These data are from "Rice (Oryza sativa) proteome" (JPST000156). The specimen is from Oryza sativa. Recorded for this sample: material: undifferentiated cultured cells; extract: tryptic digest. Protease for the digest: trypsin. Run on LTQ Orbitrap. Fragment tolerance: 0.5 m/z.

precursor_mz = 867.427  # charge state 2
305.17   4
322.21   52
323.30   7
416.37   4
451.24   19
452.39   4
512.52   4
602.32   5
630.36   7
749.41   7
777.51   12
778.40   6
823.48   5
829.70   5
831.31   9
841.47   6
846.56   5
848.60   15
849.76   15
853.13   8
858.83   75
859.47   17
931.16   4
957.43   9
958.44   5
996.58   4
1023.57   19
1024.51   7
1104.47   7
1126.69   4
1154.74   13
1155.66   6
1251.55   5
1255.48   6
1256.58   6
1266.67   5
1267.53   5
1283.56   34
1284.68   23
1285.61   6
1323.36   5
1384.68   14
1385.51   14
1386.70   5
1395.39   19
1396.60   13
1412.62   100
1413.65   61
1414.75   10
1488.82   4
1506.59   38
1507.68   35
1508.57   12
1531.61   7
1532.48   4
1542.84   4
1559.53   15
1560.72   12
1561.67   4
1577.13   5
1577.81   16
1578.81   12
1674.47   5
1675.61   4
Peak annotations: 305.17 y2-NH3+, 322.21 y2+, 451.24 y3+, 452.39 y3+ isotope, 602.32 a6+, 630.36 b6+, 749.41 a7+, 777.51 b7+, 778.40 b7+ isotope, 841.47 y6-NH3+, 858.83 prec-H2O++, 859.47 b8-NH3+, 957.43 y7+, 958.44 y7+ isotope, 1023.57 b9+, 1024.51 b9+ isotope, 1104.47 y8+, 1126.69 a10+, 1154.74 b10+, 1155.66 b10+ isotope, 1251.55 y9+, 1266.67 b11-NH3+, 1267.53 b11-NH3+ isotope, 1283.56 b11+, 1284.68 b11+ isotope, 1384.68 a12+, 1412.62 b12+, 1413.65 b12+ isotope, 1488.82 y12-H2O+, 1506.59 y12+, 1507.68 y12+ isotope, 1542.84 b13-NH3+, 1577.81 y13+, 1578.81 y13+ isotope
Candidates, best first:
1. RAPSAFFVFMEEFR	99%
PTMs: none; Formula: C82H116N20O20S; Calculated monoisotopic mass: 1732.8395 Da; Share of listed intensity explained: 73%; Bond coverage: 9 of 13; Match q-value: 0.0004; Protein: HMGB1 (Os06g0728000, B9FR00); Taxon: Oryza sativa; Observed mass: 1732.839 Da; Residues whose order the peaks leave open: P3-A5, V8-F9, F13-R14